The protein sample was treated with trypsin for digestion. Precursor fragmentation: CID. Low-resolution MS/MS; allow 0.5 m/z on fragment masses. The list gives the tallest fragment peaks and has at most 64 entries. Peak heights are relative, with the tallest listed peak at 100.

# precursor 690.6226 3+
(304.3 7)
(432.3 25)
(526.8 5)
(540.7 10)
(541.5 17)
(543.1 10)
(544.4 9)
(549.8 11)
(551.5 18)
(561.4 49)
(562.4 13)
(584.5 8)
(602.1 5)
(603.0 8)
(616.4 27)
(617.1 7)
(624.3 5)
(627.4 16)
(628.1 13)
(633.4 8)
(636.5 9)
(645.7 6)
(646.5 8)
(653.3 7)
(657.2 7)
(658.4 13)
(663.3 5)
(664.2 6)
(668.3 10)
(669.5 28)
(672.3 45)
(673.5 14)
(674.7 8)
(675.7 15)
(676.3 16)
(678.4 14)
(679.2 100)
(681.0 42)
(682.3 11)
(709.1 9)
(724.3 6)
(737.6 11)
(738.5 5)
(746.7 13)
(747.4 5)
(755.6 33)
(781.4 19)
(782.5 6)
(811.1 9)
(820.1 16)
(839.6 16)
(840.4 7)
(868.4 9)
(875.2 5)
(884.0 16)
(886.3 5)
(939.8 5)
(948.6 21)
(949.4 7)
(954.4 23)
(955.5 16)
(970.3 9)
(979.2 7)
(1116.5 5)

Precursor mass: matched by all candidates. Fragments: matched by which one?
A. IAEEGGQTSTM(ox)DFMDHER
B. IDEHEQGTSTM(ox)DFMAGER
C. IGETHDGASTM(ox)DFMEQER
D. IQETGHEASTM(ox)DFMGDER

Answer: C
How many b and y ions does each candidate match? 5 for A, 9 for B, 21 for C and 6 for D.

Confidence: 99%
Peak annotations: 561.4 is y4 | 681.0 is y11 2+ | 755.6 is b14 2+ | 616.4 is b12 2+ | 432.3 is y3 | 954.4 is y7 | 948.6 is b17 2+ | 781.4 is b8 | 551.5 is y8 2+ or y14-H2O 3+ | 884.0 is b16 2+ | 820.1 is b15 2+ | 839.6 is y6 | 955.5 is y7 isotope | 562.4 is y4 isotope | 549.8 is b11-H2O 2+ | 811.1 is b15-H2O 2+ | 544.4 is y4-NH3 | 868.4 is b9 | 304.3 is y2 | 979.2 is y17 2+ | 840.4 is y6 isotope | 653.3 is b6 | 782.5 is b8 isotope | 1116.5 is b11 | 602.1 is y9 2+ | 886.3 is y15 2+